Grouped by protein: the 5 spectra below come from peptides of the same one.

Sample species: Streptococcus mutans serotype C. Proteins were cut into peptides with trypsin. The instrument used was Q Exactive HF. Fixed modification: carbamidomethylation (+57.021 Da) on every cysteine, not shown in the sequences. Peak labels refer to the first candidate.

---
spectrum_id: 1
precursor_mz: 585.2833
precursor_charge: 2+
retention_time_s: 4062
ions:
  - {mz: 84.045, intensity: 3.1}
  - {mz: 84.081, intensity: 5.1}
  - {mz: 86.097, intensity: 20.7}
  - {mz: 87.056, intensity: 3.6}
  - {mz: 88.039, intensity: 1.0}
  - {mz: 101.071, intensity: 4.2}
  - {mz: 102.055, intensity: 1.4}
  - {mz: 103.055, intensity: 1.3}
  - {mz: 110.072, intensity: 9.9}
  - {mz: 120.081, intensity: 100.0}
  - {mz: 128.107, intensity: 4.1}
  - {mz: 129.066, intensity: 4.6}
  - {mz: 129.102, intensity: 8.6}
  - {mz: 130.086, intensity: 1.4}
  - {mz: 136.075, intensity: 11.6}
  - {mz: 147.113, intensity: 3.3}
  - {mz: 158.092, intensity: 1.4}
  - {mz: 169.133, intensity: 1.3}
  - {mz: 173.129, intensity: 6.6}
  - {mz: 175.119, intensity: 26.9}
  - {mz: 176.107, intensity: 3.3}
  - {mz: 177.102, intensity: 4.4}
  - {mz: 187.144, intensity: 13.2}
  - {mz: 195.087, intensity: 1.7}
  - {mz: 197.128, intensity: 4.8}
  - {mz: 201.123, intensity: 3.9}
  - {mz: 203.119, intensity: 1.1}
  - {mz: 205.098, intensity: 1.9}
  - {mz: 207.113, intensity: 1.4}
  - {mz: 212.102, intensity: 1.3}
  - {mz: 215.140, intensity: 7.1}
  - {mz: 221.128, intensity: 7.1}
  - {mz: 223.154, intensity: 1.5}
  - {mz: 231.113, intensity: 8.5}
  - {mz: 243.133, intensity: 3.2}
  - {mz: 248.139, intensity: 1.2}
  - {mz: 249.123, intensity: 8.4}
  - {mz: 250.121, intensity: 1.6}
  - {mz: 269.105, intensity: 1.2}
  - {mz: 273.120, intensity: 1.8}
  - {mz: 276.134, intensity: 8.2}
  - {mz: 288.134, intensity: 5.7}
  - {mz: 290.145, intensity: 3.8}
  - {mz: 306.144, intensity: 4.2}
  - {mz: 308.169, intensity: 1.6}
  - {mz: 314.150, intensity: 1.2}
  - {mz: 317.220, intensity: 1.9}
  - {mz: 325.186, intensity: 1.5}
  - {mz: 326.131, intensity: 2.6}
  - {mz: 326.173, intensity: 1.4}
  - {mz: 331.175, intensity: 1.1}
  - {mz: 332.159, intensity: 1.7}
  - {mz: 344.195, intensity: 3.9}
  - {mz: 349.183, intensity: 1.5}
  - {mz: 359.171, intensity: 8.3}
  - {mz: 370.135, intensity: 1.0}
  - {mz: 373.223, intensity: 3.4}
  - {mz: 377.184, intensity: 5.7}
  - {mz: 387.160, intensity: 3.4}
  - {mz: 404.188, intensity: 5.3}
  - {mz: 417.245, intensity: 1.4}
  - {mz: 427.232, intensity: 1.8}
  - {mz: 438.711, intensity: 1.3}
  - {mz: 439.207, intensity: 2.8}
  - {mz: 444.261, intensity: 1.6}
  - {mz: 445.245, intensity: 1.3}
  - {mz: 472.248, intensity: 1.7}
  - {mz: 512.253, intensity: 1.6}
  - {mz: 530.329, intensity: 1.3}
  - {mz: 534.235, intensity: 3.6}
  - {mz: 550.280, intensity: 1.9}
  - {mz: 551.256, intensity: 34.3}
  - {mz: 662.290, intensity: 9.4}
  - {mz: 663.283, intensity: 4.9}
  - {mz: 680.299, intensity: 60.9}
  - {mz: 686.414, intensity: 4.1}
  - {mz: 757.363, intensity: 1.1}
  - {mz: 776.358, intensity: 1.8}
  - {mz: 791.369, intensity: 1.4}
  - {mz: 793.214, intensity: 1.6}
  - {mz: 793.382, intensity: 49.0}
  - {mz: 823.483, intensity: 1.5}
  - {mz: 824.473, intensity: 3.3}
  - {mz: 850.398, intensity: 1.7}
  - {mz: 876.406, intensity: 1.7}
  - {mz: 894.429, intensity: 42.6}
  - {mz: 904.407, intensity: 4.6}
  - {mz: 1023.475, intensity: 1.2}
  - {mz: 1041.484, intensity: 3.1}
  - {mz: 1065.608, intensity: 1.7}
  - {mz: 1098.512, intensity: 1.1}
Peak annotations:
84.045,imm E-H2O
86.097,imm L/I
87.056,imm N
88.039,imm D
101.071,a2
102.055,imm E
120.081,imm F
129.066,b2
158.092,y1-NH3
175.119,y1
177.102,internal GF-CO
187.144,internal TL-CO
197.128,internal TL-H2O
205.098,internal GF
215.140,internal TL
221.128,internal FT-CO
231.113,internal FT-H2O
243.133,internal LE
248.139,a3
249.123,internal FT
273.120,y2-NH3
276.134,b3
288.134,internal GFT-H2O
290.145,y2
306.144,internal GFT
349.183,a4
359.171,b4-H2O
377.184,b4
387.160,y3-NH3
404.188,y3
438.711,y7-H2O^2
439.207,y7-NH3^2
512.253,y8-H2O^2
534.235,y4-NH3
551.256,y4
662.290,y5-H2O
680.299,y5
776.358,y6-NH3
793.382,y6
894.429,y7
1098.512,y9
Top candidate: AGFTLEFNDR, probability 99%

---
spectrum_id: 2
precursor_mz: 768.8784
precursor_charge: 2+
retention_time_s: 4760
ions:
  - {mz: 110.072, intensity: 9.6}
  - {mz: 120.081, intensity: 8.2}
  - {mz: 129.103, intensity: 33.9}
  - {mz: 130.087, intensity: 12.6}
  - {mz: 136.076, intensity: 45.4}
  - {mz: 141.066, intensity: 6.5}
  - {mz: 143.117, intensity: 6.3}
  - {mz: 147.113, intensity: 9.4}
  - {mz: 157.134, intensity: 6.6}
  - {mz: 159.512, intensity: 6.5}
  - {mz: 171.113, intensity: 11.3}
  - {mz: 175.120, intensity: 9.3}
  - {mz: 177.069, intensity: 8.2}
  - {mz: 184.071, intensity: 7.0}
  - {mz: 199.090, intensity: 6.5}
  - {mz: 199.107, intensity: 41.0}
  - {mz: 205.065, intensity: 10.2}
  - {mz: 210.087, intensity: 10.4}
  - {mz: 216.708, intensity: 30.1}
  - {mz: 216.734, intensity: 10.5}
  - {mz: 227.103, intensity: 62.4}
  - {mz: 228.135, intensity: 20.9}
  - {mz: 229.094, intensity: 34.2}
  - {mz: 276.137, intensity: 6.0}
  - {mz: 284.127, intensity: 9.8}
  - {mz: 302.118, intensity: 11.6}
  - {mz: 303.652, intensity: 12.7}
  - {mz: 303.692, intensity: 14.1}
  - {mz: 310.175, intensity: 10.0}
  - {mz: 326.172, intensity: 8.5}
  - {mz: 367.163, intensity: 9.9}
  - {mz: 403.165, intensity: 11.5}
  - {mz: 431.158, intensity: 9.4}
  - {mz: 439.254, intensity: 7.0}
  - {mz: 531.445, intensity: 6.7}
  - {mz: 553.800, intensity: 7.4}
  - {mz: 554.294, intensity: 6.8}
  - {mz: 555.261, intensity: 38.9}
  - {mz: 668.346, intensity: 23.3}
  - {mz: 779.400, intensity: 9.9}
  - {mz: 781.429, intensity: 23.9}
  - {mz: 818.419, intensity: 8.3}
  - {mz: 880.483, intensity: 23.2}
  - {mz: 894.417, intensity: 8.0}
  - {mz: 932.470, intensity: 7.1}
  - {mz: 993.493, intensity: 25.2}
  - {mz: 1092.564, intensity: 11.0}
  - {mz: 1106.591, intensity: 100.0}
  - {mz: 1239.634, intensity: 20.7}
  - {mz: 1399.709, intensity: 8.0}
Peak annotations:
129.103,y1-H2O
130.087,y1-NH3
136.076,imm Y
141.066,b2-CH4SO
147.113,y1
177.069,a2
205.065,b2
302.118,b3
310.175,y2
326.172,internal PEV
367.163,b4-CH4SO
403.165,a4
431.158,b4
439.254,internal PEVL
553.800,y9^2
555.261,y4
668.346,y5
781.429,y6
1106.591,y9
Top candidate: M(ox)GPEPEVLINMYK, probability 99%

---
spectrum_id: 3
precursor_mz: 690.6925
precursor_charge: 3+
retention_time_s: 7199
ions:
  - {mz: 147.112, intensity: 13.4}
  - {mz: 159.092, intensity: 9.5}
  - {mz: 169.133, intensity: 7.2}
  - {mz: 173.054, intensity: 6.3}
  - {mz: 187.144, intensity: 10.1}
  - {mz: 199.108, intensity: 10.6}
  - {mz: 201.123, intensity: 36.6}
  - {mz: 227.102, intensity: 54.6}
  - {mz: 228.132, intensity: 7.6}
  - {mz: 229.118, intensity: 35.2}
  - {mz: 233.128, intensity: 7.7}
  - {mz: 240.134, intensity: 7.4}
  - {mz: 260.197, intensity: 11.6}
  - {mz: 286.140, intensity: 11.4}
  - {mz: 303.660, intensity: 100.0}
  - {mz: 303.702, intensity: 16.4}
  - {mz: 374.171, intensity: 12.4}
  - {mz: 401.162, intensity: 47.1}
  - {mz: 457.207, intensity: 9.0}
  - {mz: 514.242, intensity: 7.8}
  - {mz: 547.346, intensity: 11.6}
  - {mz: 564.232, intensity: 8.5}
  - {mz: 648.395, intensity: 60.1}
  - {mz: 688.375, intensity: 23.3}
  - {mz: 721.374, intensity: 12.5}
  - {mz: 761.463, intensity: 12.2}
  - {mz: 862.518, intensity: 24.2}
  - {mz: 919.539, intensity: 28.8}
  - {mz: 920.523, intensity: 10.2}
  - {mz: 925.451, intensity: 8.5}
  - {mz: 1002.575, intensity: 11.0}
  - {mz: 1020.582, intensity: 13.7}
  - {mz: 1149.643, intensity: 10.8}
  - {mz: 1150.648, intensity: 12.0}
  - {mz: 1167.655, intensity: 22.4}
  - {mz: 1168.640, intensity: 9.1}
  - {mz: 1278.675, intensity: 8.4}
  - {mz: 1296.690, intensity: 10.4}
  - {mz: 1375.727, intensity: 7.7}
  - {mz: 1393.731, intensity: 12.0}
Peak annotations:
147.112,y1
173.054,b2
187.144,y3^2
199.108,internal PE-CO
201.123,internal SL
227.102,internal PE
229.118,internal DI
260.197,y2
286.140,b3
374.171,internal PEF
401.162,b4
514.242,b5
547.346,y5
648.395,y6
688.375,y13-H2O^2
761.463,y7
862.518,y8
919.539,y9
1002.575,y10-H2O
1020.582,y10
1149.643,y11-H2O
1150.648,y11-NH3
1167.655,y11
1278.675,y12-H2O
1296.690,y12
1375.727,y13-H2O
1393.731,y13
Top candidate: GDIDIYPEFTGTITSSLLK, probability 99%

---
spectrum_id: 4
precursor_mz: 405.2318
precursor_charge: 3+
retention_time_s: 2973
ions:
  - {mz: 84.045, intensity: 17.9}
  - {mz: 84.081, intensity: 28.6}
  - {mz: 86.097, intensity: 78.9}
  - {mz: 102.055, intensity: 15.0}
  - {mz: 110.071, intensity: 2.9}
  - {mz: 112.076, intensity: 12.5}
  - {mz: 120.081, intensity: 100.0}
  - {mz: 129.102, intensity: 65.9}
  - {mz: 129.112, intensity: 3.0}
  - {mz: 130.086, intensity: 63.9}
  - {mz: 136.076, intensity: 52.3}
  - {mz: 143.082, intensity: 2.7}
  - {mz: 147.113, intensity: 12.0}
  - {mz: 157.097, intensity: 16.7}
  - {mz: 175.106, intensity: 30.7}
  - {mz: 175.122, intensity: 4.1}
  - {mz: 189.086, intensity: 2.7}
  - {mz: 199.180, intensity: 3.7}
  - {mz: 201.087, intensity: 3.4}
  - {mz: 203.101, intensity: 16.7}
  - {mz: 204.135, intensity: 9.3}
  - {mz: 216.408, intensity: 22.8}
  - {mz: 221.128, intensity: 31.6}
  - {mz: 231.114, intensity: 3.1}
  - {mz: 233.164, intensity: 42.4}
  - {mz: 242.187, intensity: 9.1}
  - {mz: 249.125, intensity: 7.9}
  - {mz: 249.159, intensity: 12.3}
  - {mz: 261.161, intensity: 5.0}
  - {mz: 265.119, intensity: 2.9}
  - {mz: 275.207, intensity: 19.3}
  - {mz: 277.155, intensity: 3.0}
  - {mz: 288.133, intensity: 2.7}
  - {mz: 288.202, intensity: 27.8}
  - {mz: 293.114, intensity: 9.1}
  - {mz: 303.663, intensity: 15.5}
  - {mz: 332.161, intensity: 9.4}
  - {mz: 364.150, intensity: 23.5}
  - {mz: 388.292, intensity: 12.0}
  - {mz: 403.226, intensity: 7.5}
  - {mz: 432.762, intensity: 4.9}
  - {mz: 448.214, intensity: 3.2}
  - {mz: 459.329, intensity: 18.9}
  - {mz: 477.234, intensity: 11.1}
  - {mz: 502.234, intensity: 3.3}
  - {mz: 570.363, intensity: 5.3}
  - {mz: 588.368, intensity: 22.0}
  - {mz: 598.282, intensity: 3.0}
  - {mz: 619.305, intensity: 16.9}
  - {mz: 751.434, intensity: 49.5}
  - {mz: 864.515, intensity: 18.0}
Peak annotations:
84.045,imm E-H2O
84.081,imm K-NH3
86.097,imm L/I
102.055,imm E
120.081,imm F
129.102,y1-H2O
130.086,y1-NH3
136.076,imm Y
147.113,y1
175.106,a2
201.087,internal EA
203.101,b2
221.128,internal TF-CO
231.114,internal TF-H2O
233.164,internal FL-CO
242.187,internal LK
249.125,internal TF
249.159,internal LY-CO
261.161,internal FL
265.119,internal YE-CO
275.207,y2
277.155,internal LY
293.114,internal YE
332.161,b3-H2O
364.150,internal YEA
388.292,y3
432.762,y7^2
459.329,y4
477.234,internal LYEA
570.363,y5-H2O
588.368,y5
751.434,y6
864.515,y7
Top candidate: TTFLYEALKK, probability 99%

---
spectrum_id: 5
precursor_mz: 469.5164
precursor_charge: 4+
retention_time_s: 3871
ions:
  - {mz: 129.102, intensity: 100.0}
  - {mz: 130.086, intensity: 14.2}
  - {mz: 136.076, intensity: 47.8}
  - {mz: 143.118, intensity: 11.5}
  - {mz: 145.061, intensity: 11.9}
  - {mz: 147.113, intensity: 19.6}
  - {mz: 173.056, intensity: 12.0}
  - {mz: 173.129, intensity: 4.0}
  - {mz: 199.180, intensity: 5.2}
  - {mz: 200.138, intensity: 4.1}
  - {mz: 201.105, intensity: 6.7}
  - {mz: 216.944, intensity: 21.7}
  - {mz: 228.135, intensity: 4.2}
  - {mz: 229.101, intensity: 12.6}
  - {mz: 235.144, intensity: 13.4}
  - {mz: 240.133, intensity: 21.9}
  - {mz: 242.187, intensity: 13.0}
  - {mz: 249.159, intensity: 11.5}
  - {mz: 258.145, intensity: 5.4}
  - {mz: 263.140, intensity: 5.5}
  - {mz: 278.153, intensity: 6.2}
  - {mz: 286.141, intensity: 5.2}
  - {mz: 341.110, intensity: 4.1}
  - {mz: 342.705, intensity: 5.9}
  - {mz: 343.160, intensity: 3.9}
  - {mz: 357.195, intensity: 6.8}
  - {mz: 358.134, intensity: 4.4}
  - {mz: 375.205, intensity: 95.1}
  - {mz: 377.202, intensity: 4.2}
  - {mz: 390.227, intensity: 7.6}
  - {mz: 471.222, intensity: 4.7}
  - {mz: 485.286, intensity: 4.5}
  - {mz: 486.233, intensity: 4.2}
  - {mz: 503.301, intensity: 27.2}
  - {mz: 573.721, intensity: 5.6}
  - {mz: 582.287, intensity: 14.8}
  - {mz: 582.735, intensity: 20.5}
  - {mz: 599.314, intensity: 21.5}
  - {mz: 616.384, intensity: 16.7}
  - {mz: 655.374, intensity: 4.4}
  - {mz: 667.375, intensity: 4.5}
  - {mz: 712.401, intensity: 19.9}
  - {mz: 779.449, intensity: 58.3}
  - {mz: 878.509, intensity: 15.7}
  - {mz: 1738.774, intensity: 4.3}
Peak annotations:
129.102,y1-H2O
130.086,y1-NH3
136.076,imm Y
145.061,a2
147.113,y1
173.056,b2
200.138,internal NL-CO
201.105,internal PM-CO
228.135,internal NL
229.101,internal PM
235.144,internal VY-CO
242.187,internal LK
258.145,a3
263.140,internal VY
278.153,y2
286.141,b3
343.160,internal DNL
357.195,y3-H2O
358.134,internal QDN
375.205,y3
390.227,y6^2
471.222,internal QDNL
486.233,internal KQDN
503.301,y4
616.384,y5
655.374,b6
779.449,y6
878.509,y7
Top candidate: DGILKQDNLVYLKPMK, probability 99%

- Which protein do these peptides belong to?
  ABC transporter permease/substrate-binding protein (IGS65_002775, A0AAX1K3S1).

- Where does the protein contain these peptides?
  MGPEPEVLINMYK (244-256), TTFLYEALKK (276-285), GDIDIYPEFTGTITSSLLK (286-304), DGILKQDNLVYLKPMK (322-337), AGFTLEFNDR (371-380).

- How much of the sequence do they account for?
  Of 506 residues, they cover 68 (13%).